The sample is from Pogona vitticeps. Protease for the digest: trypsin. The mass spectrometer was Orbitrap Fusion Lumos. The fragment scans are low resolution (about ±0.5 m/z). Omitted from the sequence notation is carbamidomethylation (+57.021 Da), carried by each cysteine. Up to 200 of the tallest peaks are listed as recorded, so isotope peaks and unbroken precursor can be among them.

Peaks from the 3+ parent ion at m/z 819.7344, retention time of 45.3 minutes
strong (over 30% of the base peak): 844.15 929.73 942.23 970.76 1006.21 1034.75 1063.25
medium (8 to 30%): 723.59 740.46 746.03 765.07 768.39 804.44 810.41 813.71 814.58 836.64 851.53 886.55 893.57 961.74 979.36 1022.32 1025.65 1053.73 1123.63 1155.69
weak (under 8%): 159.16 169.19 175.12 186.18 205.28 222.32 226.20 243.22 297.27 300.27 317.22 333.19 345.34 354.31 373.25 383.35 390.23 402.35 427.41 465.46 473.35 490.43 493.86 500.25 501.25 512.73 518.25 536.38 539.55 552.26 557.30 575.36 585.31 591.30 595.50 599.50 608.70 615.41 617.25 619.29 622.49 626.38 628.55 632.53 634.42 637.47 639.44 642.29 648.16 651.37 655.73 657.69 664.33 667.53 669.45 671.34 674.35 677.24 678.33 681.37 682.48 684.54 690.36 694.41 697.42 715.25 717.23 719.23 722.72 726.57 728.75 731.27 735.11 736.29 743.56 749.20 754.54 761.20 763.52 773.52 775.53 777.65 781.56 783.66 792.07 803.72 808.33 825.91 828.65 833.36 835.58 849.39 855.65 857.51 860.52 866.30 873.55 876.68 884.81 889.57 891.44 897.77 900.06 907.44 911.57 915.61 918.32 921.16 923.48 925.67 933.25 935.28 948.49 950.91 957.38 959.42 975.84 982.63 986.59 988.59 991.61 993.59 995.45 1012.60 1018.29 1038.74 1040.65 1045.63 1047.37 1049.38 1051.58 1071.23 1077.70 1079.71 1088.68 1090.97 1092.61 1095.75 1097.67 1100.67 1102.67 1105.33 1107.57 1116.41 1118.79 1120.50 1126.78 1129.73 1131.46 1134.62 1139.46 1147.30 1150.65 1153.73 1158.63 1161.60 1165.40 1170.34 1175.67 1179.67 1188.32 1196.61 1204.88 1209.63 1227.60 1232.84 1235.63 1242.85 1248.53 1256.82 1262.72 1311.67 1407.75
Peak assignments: y1 175.12 | b3 333.19 | b4 390.23 | b6 518.25 | y6 634.42 | y25-H2O^3 or y25-NH3^3 746.03 | y26-H2O^3 or y26-NH3^3 765.07 | b10-H2O 810.41 | precursor-H2O^3 813.71 | y18^2 844.15 | y19^2 893.57 | y20^2 942.23 | y21^2 970.76 | y22^2 1006.21 | y23-H2O^2 1025.65 | y23^2 1034.75 | y24^2 1063.25 | y12 1134.62 | y26^2 1155.69
Top hit: FGQGGAGPVGGQGPRGMGPGTPAAYGR
How sure: 0.99
Competing matches: none
Modified residues: none
Theoretical neutral mass: 2456.1768 Da
Precursor mass error: +1.9 ppm
Backbone bonds with an ion: 11 of 26
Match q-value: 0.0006
From protein: Splicing factor, proline- and glutamine-rich isoform X1 (SFPQ, A0A6J0UV14)
Observed mass: 2456.181 Da